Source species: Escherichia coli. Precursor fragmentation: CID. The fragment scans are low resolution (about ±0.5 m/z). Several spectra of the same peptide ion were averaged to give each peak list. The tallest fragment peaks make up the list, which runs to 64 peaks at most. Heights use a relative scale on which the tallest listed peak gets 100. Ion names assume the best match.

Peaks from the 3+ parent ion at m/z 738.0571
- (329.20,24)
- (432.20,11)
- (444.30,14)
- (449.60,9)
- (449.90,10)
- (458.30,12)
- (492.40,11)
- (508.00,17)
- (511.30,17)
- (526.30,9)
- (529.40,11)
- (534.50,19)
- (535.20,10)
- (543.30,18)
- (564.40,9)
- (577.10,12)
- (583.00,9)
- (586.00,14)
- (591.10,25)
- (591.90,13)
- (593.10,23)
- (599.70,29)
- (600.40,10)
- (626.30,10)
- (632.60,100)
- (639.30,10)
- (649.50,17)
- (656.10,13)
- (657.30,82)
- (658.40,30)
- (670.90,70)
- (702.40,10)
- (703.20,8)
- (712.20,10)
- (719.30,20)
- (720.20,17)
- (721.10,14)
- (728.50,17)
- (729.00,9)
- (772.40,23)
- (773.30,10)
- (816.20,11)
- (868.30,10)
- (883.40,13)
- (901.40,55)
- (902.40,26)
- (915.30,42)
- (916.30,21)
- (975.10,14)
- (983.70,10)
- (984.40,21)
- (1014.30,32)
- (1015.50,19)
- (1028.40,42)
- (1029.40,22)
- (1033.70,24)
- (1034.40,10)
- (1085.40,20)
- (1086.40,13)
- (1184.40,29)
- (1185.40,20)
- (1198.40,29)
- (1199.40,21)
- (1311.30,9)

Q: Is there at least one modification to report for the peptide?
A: Nope.

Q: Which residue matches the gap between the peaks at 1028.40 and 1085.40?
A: The match is glycine (G): gap 57.00, residue mass 57.02.

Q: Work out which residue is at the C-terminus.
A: Lysine, K.

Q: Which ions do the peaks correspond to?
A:
  432.20 y4
  657.30 y6 +PK
  329.20 y6++
  772.40 y7 +D
  901.40 y8 +E
  1014.30 y9 +L
  564.40 y10++ +L
  593.10 y11++ +G
  649.50 y12++ +I
  632.60 y17+++
  670.90 y18+++ +D
  816.20 b7
  915.30 b8 +V
  458.30 b8++
  1028.40 b9 +I
  1085.40 b10 +G
  1198.40 b11 +L
  599.70 b11++
  984.40 b18++
  1033.70 b19++ +V
  639.30 y6-H2O
  883.40 y8-H2O
  975.10 b18-H2O++
  543.30 b10++ or y5-NH3
  658.40 y6 iso1
  773.30 y7 iso1
  902.40 y8 iso1
  916.30 b8 iso1
  1029.40 b9 iso1
  1086.40 b10 iso1
  1199.40 b11 iso1

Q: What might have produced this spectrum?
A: SDDNRNNVIGLLEDPKSVVK (0.99)

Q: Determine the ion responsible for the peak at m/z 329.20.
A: That's y6++ at m/z 329.20, in other words the last 6 residues (PKSVVK), charge 2+.

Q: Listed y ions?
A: y4, y6, y7, y8, y9, y10, y11, y12, y17 and y18.